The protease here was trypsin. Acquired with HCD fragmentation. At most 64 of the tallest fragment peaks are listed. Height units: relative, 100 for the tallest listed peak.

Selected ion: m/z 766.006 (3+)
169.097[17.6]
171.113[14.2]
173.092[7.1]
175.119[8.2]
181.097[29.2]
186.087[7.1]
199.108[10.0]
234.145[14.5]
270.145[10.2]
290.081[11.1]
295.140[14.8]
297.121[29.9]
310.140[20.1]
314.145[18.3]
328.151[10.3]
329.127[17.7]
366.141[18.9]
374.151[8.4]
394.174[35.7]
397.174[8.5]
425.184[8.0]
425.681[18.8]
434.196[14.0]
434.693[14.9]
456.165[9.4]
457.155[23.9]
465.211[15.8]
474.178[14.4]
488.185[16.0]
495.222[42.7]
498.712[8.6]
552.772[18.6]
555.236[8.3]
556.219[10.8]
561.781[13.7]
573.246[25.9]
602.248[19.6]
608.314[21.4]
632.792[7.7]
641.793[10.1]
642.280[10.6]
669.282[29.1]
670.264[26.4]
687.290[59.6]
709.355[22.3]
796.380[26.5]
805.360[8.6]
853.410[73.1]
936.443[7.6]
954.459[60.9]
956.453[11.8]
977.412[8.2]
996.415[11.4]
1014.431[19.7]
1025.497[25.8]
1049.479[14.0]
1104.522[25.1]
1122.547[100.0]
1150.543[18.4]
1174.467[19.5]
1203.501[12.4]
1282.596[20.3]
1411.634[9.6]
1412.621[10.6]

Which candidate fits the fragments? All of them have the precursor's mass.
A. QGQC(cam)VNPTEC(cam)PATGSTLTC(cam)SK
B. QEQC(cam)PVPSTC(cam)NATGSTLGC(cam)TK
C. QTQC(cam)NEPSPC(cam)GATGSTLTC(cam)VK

A: QGQC(cam)VNPTEC(cam)PATGSTLTC(cam)SK. Number of matched b and y ions: 21 for A, 1 for B and 0 for C.

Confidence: near certain
Peak assignments:
  234.15 y(2)
  394.17 y(3)
  495.22 y(4)
  608.31 y(5)
  709.36 y(6)
  796.38 y(7)
  853.41 y(8)
  954.46 y(9)
  1025.50 y(10)
  1122.55 y(11)
  561.78 y(11)^2+
  641.79 y(12)^2+
  1411.63 y(13)
  805.36 y(15)^2+
  186.09 b(2)
  314.15 b(3)
  474.18 b(4)
  573.25 b(5)
  687.29 b(6)
  1014.43 b(9)
  1174.47 b(10)
  936.44 y(9)-H2O
  1104.52 y(11)-H2O
  552.77 y(11)-H2O^2+
  632.79 y(12)-H2O^2+
  297.12 b(3)-NH3
  456.17 b(4)-H2O
  457.16 b(4)-NH3
  555.24 b(5)-H2O
  556.22 b(5)-NH3
  669.28 b(6)-H2O
  670.26 b(6)-NH3
  996.42 b(9)-H2O
  169.10 PA internal
  171.11 PT-CO internal
  173.09 AT internal
  181.10 PT-H2O internal
  199.11 PT internal
  270.15 PAT internal
  290.08 EC(cam) internal
  310.14 PTE-H2O internal
  328.15 PTE internal
  329.13 C(cam)PA internal
  374.15 C(cam)VN internal
  488.19 PTEC(cam) internal